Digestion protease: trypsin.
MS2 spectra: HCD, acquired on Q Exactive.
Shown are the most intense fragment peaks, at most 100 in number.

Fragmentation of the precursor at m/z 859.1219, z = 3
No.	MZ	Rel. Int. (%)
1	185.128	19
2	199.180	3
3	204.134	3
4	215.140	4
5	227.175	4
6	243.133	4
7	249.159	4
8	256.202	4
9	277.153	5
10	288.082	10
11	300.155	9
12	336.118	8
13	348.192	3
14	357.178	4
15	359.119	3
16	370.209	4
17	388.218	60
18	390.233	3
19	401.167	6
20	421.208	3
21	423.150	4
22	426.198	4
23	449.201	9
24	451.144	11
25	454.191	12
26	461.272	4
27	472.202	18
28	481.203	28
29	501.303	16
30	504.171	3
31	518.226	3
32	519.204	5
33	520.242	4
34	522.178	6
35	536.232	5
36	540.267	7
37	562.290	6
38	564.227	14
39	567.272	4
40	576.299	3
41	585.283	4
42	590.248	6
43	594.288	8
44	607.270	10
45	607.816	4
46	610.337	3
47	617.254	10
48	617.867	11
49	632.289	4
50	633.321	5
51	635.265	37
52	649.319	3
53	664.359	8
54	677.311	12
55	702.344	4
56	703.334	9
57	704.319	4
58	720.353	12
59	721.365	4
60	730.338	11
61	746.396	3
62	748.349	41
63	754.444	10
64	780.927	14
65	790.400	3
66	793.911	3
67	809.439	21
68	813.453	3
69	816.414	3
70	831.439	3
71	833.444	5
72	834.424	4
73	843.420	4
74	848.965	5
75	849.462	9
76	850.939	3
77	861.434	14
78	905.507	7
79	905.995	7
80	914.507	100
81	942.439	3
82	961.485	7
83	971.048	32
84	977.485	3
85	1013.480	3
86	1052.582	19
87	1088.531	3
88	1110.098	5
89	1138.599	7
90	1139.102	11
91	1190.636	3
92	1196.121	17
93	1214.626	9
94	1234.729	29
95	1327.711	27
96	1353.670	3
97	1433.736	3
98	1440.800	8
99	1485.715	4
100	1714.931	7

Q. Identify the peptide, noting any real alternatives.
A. ALDGDYILPGPGGDPIRNPGVLPSGK
Estimated confidence: 99%

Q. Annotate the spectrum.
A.
y2 204.13
y4 388.22
y5 501.30
y8 754.44
y12 1234.73
y12++ 617.87
y16++ 780.93
y17++ 809.44
y18 1714.93
y19++ 914.51
y20++ 971.05
y21++ 1052.58
y22++ 1110.10
y23++ 1138.60
y24++ 1196.12
b2 185.13
b3 300.16
b4 357.18
b5 472.20
b6 635.27
b7 748.35
b8 861.43
y4-H2O 370.21
y18-H2O++ 848.97
y19-H2O++ 905.51
y19-NH3++ 906.00
b5-H2O 454.19
b6-H2O 617.25
b7-H2O 730.34
b8-H2O 843.42
a6 607.27
a7 720.35
a8 833.44
internal-IL-CO 199.18
internal-IL 227.18
internal-YI-CO 249.16
internal-YI 277.15
internal-DGD 288.08
internal-GDY 336.12
internal-LDGD 401.17
internal-GDYI 449.20
internal-DGDY 451.14
internal-PGPGGD 481.20
y18-H2O++ M+1 849.46
y23++ M+1 1139.10

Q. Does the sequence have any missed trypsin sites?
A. Number missed: 1, directly after R17.

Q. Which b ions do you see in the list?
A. b2, b3, b4, b5, b6, b7 and b8.

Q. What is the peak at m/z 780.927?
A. The ion y16++ gives the peak at m/z 780.927; it corresponds to the last 16 residues (PGGDPIRNPGVLPSGK), charge 2+.